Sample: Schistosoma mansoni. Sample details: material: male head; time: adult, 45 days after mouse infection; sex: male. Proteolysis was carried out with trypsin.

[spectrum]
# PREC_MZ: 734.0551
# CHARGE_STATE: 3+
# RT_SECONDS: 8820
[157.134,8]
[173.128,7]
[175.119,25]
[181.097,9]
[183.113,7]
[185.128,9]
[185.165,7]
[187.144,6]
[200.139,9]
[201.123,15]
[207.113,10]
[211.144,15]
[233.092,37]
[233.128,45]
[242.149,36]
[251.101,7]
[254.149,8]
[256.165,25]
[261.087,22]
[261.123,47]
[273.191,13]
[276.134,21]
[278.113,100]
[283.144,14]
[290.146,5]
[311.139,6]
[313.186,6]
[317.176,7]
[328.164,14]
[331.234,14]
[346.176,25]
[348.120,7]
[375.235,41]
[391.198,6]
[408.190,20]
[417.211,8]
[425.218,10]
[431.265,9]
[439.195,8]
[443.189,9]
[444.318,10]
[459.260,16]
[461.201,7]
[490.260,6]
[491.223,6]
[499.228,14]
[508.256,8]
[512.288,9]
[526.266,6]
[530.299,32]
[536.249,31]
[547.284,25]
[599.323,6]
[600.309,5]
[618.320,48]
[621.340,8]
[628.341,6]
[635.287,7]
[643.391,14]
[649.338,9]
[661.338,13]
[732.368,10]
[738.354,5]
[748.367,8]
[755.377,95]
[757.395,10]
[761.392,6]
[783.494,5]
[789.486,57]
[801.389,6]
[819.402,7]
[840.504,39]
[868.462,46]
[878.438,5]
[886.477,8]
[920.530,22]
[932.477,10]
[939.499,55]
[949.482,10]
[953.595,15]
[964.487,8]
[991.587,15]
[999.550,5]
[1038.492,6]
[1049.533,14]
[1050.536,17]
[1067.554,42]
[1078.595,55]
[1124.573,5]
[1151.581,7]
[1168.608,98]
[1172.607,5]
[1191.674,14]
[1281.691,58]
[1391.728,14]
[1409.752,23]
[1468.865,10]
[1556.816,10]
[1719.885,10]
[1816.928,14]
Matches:
1. AALQPYFQLTQAIHAGDLSR, high, 99%
Formula: C99H154N28O29; Calculated mass: 2199.1437 Da; Precursor mass error: -0.1 ppm; Cleavages seen: 16 of 19; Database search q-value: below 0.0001; From protein: 26S proteasome regulatory subunit RPN3 (G4LV41); Residues: 217-236
Labelled peaks:
mz,ion
175.119,y1
375.235,y3
490.260,y4
547.284,y5
618.320,y6
755.377,y7
868.462,y8
939.499,y9
1067.554,y10
1168.608,y11
1281.691,y12
1409.752,y13
1556.816,y14
1719.885,y15
1816.928,y16
256.165,b3
600.309,y6-H2O
738.354,y7-NH3
1050.536,y10-NH3
1151.581,y11-NH3
1391.728,y13-H2O
964.487,y17-NH3²⁺
313.186,int ALQ
408.190,int PYF
439.195,int YFQ
536.249,int QPYF
649.338,int PYFQL